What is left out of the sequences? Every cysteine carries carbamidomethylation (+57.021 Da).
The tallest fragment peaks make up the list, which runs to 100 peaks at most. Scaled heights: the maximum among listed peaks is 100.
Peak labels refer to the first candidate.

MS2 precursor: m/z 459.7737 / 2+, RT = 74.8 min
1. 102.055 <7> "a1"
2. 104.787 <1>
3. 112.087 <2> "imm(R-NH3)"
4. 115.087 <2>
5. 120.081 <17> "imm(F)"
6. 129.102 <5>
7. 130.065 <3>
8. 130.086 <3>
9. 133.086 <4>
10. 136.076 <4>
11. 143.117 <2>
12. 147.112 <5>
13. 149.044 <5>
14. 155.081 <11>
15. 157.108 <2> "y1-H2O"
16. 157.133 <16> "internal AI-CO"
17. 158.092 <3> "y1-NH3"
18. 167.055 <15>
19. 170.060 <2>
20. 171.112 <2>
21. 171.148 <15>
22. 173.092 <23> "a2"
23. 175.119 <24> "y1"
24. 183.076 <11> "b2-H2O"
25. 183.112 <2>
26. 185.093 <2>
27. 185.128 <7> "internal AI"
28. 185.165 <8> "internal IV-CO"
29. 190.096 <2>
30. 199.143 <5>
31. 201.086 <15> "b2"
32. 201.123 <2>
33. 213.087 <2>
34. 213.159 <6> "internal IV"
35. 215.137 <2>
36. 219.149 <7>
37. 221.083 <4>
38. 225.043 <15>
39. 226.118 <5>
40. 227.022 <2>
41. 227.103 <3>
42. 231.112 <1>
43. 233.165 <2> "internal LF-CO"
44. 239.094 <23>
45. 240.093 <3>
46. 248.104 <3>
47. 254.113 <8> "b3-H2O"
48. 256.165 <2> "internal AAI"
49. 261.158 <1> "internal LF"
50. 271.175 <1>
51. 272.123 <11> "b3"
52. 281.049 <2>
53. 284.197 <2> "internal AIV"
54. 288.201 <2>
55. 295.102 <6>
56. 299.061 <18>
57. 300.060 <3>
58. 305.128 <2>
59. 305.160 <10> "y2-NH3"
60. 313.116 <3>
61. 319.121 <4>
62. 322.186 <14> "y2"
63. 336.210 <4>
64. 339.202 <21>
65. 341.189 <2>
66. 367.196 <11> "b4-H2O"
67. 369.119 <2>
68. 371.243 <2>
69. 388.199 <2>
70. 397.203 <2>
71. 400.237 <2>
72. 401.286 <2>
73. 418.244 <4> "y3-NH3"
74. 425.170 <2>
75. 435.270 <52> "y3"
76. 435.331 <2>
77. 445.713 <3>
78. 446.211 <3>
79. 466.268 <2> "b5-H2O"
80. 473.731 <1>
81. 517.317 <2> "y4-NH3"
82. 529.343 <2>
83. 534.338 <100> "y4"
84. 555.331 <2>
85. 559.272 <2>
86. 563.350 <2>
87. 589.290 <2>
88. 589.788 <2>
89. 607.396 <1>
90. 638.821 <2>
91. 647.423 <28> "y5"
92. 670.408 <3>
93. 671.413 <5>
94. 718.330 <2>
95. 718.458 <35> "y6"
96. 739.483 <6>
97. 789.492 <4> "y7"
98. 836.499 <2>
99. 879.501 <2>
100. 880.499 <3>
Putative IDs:
* EAAIVLFR [firm, 99%]
Formula: C43H71N11O11 | Precursor mass error: -0.7 ppm | Share of listed intensity explained: 60% | Cleavages seen: 7 of 7 | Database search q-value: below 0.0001 | Measured neutral mass: 917.533 Da | Residues the ladder does not order: none

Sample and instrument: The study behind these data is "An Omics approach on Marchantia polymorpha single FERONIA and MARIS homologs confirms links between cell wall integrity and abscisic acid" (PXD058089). The material is from Marchantia polymorpha. The sample was digested using trypsin. Setup: Q Exactive Plus, HCD.